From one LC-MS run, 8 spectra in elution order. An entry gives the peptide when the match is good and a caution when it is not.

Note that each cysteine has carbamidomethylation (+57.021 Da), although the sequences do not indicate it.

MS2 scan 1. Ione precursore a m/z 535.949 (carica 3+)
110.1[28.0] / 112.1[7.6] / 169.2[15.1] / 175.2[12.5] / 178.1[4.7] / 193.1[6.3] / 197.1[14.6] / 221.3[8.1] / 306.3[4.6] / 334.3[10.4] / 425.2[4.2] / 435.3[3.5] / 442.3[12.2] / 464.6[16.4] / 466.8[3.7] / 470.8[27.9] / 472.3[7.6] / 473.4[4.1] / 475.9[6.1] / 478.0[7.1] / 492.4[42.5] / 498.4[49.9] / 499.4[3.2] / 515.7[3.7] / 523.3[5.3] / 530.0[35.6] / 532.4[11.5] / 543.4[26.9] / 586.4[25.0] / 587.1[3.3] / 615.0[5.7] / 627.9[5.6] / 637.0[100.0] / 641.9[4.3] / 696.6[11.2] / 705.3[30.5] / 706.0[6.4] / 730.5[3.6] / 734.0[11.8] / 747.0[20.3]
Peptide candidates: no confident match

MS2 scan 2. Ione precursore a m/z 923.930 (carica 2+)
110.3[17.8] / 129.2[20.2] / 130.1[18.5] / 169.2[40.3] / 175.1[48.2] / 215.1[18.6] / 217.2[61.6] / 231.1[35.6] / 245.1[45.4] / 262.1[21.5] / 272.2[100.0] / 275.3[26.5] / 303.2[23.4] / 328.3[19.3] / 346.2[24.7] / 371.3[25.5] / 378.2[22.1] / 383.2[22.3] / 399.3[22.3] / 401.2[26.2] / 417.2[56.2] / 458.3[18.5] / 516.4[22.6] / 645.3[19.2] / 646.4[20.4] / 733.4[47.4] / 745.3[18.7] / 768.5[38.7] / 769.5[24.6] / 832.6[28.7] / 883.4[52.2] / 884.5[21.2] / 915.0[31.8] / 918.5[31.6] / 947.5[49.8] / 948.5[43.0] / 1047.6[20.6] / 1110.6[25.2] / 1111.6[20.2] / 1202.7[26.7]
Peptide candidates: none found

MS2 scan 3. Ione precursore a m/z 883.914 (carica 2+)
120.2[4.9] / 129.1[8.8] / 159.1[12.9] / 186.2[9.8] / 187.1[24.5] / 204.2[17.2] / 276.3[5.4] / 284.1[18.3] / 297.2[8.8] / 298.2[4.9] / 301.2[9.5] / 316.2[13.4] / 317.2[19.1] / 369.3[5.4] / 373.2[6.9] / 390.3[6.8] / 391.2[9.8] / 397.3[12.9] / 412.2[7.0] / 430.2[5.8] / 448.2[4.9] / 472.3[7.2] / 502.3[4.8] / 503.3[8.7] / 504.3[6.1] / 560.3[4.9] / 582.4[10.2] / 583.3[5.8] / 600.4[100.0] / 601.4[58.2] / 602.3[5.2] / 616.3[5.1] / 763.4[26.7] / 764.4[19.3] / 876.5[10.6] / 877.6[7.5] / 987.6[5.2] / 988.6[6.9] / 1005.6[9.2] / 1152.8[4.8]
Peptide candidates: {"DAEGQDFQLYPGELGK": "very likely, 90%"}
Assigned peaks:
m/z 120.2: imm(F)
m/z 129.1: y1-H2O
m/z 159.1: a2
m/z 186.2: y2-H2O
m/z 187.1: b2
m/z 204.2: y2
m/z 316.2: b3
m/z 317.2: y3
m/z 373.2: b4
m/z 503.3: y5
m/z 582.4: y6-H2O
m/z 600.4: y6
m/z 616.3: b6
m/z 763.4: y7 or b7
m/z 876.5: y8
m/z 877.6: y8 isotope

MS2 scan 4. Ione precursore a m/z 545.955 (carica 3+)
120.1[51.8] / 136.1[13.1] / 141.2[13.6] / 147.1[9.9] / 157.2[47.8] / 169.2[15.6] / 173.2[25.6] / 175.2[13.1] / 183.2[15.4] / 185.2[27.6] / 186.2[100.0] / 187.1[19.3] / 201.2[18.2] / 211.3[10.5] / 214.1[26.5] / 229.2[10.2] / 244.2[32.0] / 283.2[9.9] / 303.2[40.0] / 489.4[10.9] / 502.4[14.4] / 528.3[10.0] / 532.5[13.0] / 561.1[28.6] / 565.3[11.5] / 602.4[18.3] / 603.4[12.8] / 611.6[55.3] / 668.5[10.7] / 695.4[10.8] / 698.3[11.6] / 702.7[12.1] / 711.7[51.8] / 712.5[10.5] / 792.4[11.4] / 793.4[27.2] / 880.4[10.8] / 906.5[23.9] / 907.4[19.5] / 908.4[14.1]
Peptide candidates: none found

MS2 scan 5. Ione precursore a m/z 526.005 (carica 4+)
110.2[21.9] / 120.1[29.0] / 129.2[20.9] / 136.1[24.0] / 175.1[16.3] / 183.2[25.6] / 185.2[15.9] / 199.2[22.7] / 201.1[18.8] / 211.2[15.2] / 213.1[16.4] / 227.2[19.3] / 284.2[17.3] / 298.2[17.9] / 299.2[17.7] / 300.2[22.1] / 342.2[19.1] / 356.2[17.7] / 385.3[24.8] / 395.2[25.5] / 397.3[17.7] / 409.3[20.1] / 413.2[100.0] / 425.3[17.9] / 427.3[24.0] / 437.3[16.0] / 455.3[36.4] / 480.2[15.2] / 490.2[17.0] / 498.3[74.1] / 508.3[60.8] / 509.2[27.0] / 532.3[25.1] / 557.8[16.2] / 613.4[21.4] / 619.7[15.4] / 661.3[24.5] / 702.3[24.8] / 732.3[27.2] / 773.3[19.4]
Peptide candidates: none found

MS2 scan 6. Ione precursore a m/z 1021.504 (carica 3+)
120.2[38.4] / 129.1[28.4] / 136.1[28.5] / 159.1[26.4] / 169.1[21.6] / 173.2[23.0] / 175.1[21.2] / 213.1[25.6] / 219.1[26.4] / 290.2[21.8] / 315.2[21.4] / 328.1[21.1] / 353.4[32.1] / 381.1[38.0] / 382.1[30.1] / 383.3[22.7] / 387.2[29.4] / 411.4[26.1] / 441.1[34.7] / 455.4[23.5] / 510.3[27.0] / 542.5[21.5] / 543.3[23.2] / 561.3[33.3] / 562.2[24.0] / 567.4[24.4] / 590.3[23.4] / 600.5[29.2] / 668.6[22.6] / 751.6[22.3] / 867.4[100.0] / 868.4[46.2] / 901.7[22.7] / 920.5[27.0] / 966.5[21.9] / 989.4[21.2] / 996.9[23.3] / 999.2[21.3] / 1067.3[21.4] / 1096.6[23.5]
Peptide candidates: no confident match

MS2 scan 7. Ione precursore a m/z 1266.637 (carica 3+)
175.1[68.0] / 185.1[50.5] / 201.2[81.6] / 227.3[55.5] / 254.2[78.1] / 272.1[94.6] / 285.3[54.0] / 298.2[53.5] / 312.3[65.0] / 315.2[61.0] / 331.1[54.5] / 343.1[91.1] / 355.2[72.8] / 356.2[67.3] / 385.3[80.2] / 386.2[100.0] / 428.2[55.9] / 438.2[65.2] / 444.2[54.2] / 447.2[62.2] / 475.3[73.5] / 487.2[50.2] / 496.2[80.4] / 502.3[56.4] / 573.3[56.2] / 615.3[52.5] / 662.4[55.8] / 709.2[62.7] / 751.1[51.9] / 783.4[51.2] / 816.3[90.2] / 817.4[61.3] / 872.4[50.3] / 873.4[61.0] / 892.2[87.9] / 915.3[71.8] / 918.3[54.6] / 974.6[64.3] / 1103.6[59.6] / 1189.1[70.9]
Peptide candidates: {"THSLVQALCWRAPYNDGYALWLVDNAQLNRPR": "long shot, 30%", "QPM[+15.9949]RFPVQYVNRPNLDFRGYAGSLASGSVNVGER": "long shot, 15%"}
Assigned peaks under the best match:
m/z 175.1: y1
m/z 254.2: y2-H2O
m/z 272.1: y2
m/z 298.2: a3
m/z 428.2: y3
m/z 783.4: y6
m/z 816.3: y21+++

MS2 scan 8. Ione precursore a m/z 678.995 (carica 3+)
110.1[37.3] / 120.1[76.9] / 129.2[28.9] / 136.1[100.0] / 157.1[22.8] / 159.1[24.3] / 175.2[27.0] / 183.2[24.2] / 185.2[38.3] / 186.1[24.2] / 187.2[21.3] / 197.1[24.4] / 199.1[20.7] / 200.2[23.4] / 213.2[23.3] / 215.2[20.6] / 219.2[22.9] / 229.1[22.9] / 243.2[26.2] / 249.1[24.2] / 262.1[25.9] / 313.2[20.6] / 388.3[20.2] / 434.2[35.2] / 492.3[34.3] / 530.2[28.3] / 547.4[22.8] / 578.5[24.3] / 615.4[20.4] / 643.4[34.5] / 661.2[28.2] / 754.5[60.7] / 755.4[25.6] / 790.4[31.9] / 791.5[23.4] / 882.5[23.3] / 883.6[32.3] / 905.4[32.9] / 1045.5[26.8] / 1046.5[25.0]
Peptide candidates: unidentified

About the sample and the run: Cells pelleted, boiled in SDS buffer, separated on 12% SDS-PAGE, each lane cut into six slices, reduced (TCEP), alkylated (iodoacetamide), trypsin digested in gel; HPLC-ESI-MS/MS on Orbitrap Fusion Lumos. Sample conditions: organism: Salmonella enterica serovar Typhimurium; material: cells; medium: M9CA medium with glucose. The proteins underwent trypsin digestion. Analysis was carried out on Orbitrap Fusion Lumos. Low-resolution MS/MS; allow 0.5 m/z on fragment masses.